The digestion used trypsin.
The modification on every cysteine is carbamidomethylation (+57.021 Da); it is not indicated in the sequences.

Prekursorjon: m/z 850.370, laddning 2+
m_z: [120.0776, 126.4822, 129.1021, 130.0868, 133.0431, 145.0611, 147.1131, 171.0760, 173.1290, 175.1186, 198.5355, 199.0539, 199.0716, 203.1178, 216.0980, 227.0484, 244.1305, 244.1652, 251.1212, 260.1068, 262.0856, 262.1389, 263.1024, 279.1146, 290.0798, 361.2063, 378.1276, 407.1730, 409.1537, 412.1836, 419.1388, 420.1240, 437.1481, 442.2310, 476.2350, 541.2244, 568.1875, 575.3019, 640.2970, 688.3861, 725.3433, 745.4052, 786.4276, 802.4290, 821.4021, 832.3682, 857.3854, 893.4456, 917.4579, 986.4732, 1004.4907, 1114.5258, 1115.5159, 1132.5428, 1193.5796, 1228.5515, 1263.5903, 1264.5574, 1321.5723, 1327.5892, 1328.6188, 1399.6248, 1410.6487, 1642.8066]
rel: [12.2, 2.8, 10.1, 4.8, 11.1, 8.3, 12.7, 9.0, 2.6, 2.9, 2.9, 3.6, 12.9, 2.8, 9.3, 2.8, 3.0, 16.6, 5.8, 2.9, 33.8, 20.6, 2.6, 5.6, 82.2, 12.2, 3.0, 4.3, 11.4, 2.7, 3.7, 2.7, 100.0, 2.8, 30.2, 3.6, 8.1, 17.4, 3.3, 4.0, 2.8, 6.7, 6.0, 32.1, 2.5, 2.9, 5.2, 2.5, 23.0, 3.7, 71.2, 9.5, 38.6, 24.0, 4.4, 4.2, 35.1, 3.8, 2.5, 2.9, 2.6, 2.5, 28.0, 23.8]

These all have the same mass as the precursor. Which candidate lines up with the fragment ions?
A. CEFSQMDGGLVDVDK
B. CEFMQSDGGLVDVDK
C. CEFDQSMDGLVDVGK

B, namely CEFMQSDGGLVDVDK. Tally of matched b and y ions: 13 for A, 16 for B and 6 for C.

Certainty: 0.99
Annotation: {"y1": 147.1131, "y2": 262.1389, "y3": 361.2063, "y4": 476.2350, "y5": 575.3019, "y6": 688.3861, "y7": 745.4052, "y8": 802.4290, "y9": 917.4579, "y10": 1004.4907, "y11": 1132.5428, "y12": 1263.5903, "y13": 1410.6487, "b2": 290.0798, "b3": 437.1481, "b4": 568.1875, "y1-H2O": 129.1021, "y1-NH3": 130.0868, "y2-H2O": 244.1305, "y10-H2O": 986.4732, "y11-H2O": 1114.5258, "y11-NH3": 1115.5159, "b3-H2O": 419.1388, "a1": 133.0431, "a2": 262.0856, "a3": 409.1537, "internal-QS": 216.0980, "internal-FM-CO": 251.1212, "internal-MQ": 260.1068, "internal-FM": 279.1146, "internal-FMQ": 407.1730}